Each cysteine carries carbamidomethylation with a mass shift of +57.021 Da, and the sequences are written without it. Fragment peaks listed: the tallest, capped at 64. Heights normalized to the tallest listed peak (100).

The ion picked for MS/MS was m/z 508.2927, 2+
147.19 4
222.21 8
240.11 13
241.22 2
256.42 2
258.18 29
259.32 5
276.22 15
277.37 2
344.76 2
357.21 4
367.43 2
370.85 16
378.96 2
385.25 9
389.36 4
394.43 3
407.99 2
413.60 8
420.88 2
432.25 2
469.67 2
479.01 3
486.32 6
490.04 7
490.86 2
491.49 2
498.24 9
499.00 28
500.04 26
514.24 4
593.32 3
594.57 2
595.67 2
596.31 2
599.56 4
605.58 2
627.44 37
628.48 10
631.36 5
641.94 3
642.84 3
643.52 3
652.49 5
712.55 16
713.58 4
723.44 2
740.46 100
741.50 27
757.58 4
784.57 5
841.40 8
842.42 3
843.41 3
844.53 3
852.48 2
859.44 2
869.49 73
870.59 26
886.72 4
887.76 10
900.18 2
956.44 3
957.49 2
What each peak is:
| m/z | ion |
|---|---|
| 147.19 | y1 |
| 258.18 | y2-H2O |
| 276.22 | y2 |
| 357.21 | a3 |
| 370.85 | b6++ |
| 385.25 | b3 |
| 389.36 | y3 |
| 486.32 | a4 |
| 514.24 | b4 |
| 627.44 | b5 |
| 628.48 | b5 iso1 |
| 631.36 | y5 |
| 712.55 | a6 |
| 723.44 | b6-NH3 |
| 740.46 | b6 |
| 741.50 | b6 iso1 |
| 852.48 | b7-NH3 |
| 859.44 | y7 |
| 869.49 | b7 |
| 870.59 | b7 iso1 |
Peptide: RVEELIEK (85%); alternatively RVEELLEK (15%)
Mass alone cannot separate the I and L versions.
Chemical formula: C44H78N12O15
Monoisotopic mass: 1014.5710 Da
Matched intensity: 65%
Backbone bonds with an ion: 6 of 7
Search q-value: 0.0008
Measured neutral mass: 1014.571 Da
Residues the ladder does not order: V2-E3

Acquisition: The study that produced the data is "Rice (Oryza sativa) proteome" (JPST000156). The sample was taken from Oryza sativa. Sample details: material: undifferentiated cultured cells; extract: tryptic digest. Proteins were proteolysed with trypsin. The mass spectrometer was LTQ Orbitrap. Fragment masses are of low resolution, good to about 0.5 m/z.